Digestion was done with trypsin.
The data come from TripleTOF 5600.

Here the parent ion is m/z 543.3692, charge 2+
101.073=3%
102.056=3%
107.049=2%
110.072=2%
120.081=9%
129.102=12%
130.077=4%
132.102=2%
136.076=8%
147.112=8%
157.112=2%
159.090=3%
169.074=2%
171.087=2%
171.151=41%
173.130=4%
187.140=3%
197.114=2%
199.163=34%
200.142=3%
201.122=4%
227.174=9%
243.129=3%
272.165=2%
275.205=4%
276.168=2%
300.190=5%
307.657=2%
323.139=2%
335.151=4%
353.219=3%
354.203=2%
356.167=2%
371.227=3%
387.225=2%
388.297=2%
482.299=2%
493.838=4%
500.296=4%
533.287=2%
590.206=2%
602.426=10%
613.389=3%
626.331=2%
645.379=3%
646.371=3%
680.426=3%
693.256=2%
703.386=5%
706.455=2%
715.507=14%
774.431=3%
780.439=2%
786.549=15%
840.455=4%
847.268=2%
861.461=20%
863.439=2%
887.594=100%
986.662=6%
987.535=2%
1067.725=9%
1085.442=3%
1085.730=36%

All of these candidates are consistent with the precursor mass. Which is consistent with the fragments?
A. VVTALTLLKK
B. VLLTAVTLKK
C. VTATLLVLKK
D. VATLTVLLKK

Final answer: A, VVTALTLLKK. Count the b and y ions that match: 11 for A, 5 for B, 7 for C and 6 for D.

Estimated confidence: 0.99
What each peak is: 129.102 is y1-H2O | 147.112 is y1 | 171.151 is a2 | 173.130 is int(VT-CO) | 201.122 is int(VT) | 227.174 is int(LL) | 275.205 is y2 | 300.190 is b3 | 353.219 is b4-H2O | 371.227 is b4 | 387.225 is int(TALT) | 388.297 is y3 | 493.838 is y9^2+ | 602.426 is y5 | 680.426 is b7-H2O | 715.507 is y6 | 786.549 is y7 | 887.594 is y8 | 986.662 is y9 | 1085.730 is precursor